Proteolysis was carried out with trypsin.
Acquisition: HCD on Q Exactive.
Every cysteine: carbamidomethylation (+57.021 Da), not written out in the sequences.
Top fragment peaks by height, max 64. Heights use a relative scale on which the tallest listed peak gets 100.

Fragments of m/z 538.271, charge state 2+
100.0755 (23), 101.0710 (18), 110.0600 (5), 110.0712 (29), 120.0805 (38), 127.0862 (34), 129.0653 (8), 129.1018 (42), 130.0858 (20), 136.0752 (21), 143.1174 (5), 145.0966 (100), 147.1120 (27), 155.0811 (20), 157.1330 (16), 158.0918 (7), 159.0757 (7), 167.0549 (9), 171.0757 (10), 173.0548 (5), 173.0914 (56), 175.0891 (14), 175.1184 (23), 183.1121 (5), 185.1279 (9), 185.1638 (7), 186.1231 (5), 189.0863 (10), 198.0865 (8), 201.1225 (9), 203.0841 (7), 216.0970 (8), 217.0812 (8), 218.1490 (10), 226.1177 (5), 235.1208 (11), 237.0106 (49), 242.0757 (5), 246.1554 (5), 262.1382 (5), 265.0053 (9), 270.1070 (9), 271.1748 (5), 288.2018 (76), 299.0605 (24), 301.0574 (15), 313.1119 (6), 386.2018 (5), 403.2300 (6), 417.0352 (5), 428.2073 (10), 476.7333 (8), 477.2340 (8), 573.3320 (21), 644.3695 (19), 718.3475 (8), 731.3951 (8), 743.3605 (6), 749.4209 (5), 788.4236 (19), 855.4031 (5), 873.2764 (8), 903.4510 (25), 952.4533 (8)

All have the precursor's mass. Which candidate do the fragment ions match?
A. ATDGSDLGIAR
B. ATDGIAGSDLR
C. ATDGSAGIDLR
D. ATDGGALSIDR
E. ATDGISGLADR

Selected: C, ATDGSAGIDLR.

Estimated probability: 0.99
What each peak is:
145.0966  a2
155.0811  b2-H2O
158.0918  y1-NH3
173.0914  b2
175.1184  y1
198.0865  internal GSA-H2O
216.0970  internal GSA
270.1070  b3-H2O
271.1748  y2-NH3
288.2018  y2
386.2018  y3-NH3
403.2300  y3
573.3320  y5
644.3695  y6
731.3951  y7
788.4236  y8
903.4510  y9